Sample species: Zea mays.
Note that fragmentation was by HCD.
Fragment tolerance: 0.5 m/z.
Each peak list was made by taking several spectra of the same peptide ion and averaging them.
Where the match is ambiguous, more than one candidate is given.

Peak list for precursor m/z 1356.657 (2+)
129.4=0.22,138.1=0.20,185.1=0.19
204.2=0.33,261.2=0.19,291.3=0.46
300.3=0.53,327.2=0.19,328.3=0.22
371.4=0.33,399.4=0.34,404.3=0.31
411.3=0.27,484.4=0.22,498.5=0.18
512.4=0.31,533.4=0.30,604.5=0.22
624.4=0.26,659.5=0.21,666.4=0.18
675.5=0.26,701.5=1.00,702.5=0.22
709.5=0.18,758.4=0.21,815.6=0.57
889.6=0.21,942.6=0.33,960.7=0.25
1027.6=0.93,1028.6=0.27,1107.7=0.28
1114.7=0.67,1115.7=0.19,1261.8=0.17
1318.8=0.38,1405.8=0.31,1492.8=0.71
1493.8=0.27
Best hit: ALDVLFETAM(+15.99)ISSGFSPDNPAELSGK
Reliability: near certain, 99%
PTMs: oxidation on M10; Elemental formula: C119H186N28O42S; Share of listed intensity explained: 80%; Residues the ladder does not order: A1-L2, E7-T8, P17-D18, G25-K26
What each peak is: y2 at 204.2, y3 at 291.3, y4 at 404.3, y5 at 533.4, y6 at 604.5, y7 at 701.5, y8 at 815.6, y10 at 1027.6, y11 at 1114.7, y12 at 1261.8, y13 at 1318.8, y14 at 1405.8, y15 at 1492.8, b2 at 185.1, b3 at 300.3, b4 at 399.4, b5 at 512.4, b6 at 659.5, b8 at 889.6, b9 at 960.7, b10 at 1107.7, b9-H2O at 942.6, a4 at 371.4, a5 at 484.4, y7 13C at 702.5, y10 13C at 1028.6, y11 13C at 1115.7, y15 13C at 1493.8